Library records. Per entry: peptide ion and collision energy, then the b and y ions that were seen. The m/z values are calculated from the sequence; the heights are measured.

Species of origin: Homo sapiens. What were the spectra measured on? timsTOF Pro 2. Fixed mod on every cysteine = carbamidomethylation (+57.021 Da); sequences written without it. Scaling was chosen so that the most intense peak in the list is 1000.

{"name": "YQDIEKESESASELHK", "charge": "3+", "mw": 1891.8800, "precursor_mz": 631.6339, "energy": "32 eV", "mz": [397.256,497.230,526.298,613.330,649.283,687.331,743.873,801.386,900.442,987.474], "rel": [844,974,818,941,617,403,1000,740,377,416], "label": ["y3","b8++","y4","y5","b5","y12++","y13++","y14++","y8","y9"]}

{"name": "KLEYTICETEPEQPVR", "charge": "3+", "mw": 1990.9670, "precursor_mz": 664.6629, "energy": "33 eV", "mz": [363.201,371.229,371.240,499.299,534.292,622.782,628.341,635.340,679.324,725.394,729.848,748.424,854.437,908.455,955.484,1037.497,1084.527,1138.545,1267.588], "rel": [299,245,171,264,266,140,230,222,219,585,216,1000,153,174,177,294,101,258,105], "label": ["y6++","b3","y3","y4","b4","y10++","y5","b5","y11++","y6","y12++","b6","y7","b7","y8","b8","y9","b9","b10"]}

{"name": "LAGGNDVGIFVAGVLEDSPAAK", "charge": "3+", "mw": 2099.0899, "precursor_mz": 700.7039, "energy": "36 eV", "mz": [289.187,386.240,473.272,528.241,529.280,578.814,588.299,627.310,684.331,717.341,797.415,830.425,929.494,944.484,986.515,1043.552,1057.552,1114.589,1171.611], "rel": [262,546,500,504,650,529,500,546,583,1000,454,604,417,254,492,475,221,429,112], "label": ["y3","y4","y5","b6","y11++","y12++","y6","b7","b8","y7","b9","y8","y9","b10","y10","b11","y11","b12","b13"]}

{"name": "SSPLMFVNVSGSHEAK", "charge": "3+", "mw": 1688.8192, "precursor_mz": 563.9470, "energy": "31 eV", "mz": [218.150,464.728,628.305,653.316,715.337,758.385,928.448,1027.517], "rel": [590,598,410,579,432,1000,679,376], "label": ["y2","y9++","y6","y12++","y7","y14++","y9","y10"]}

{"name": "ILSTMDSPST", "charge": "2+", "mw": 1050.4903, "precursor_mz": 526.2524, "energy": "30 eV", "mz": [227.175,304.150,391.182,415.255,506.209,546.296,661.323,738.297,748.355,825.329,845.407,938.414], "rel": [903,650,584,553,1000,540,535,447,535,562,434,350], "label": ["b2","y3","y4","b4","y5","b5","b6","y7","b7","y8","b8","y9"]}

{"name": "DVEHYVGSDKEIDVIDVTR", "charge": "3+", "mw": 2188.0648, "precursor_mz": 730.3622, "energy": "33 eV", "mz": [375.235,481.204,490.262,603.346,630.281,644.267,686.823,695.365,702.414,743.336,744.336,773.410,817.441,850.412,854.941,887.389,923.471,930.525,987.992,1002.416,1059.568], "rel": [758,634,1000,490,855,479,881,943,686,913,283,371,866,516,789,299,572,402,412,402,206], "label": ["y3","b4","y4","y5","b11++","b5","b12++","y12++","y6","b6","b13++","y14++","y7","b15++","y15++","b8","y16++","y8","y17++","b9","y9"]}

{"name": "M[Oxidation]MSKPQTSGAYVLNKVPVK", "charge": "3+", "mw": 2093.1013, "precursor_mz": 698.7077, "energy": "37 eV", "mz": [279.083,343.234,366.115,399.266,442.302,448.800,454.204,482.715,494.210,518.234,530.332,565.850,570.397,637.877,649.299,684.440,719.321,797.524,800.956,820.369,865.004,876.445,896.593,908.520,964.423,974.040,974.505,1035.460,1059.656,1198.523], "rel": [441,1000,640,463,332,556,488,621,345,609,435,410,40,512,401,304,444,897,798,276,683,413,220,497,401,503,481,102,311,31], "label": ["b2","y3","b3","y7++","y4","y8++","b8++","b9++","b4","b10++","y9++","y10++","y5","y12++","b12++","y6","b6","y7","y15++","b7","y16++","b16++","y8","y17++","b9","y18++","b18++","b10","y9","b11"]}

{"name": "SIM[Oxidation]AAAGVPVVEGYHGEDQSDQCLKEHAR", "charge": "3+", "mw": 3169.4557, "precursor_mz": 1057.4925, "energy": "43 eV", "mz": [348.159,419.196,490.233,512.258,561.270,618.292,640.353,717.360,1227.559,1412.159], "rel": [455,372,849,645,537,286,593,662,1000,463], "label": ["b3","b4","b5","y4","b6","b7","y5","b8","y21++","y26++"]}

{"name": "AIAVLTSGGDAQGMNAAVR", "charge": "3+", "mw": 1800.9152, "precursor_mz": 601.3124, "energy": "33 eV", "mz": [416.262,530.305,569.366,617.286,661.345,718.366,846.425,885.468,917.462,1146.532], "rel": [873,682,931,705,729,1000,786,798,486,353], "label": ["y4","y5","b6","y13++","y6","y7","y8","b10","y9","y12"]}